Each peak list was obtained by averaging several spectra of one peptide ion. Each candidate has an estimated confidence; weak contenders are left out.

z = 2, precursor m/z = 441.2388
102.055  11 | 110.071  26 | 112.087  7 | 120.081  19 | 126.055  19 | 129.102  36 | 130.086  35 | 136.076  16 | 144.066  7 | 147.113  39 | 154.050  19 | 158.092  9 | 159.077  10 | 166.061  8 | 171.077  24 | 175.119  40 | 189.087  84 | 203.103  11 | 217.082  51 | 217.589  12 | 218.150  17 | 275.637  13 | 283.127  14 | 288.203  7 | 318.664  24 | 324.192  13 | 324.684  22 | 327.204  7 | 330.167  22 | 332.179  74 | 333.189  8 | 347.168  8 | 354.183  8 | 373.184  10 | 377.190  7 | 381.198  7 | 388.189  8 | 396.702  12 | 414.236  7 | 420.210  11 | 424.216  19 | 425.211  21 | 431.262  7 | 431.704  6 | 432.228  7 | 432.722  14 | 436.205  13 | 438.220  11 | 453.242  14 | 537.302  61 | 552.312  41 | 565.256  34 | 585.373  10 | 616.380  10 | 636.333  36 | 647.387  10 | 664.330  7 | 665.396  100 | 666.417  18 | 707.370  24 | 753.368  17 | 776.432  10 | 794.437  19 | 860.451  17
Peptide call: SELVNVAK with a sodium ion in place of a proton (+21.982 Da) (unlocalised)
Estimated probability: 0.99
Lower-ranked matches: none
Protein match: Trigger factor (tig, P0A850)
Species: Escherichia coli
Fragment matches: 665.396: y6 | 189.087: a2 | 217.082: b2 | 552.312: y5 | 324.684: y6-NH3(2+) | 330.167: b3 | 794.437: y7 | 432.722: precursor-NH3(2+) | 453.242: y4 | 102.055: imm. E | 776.432: y7-H2O | 327.204: internal LVN

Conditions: Source organism: Escherichia coli. Acquired with HCD fragmentation.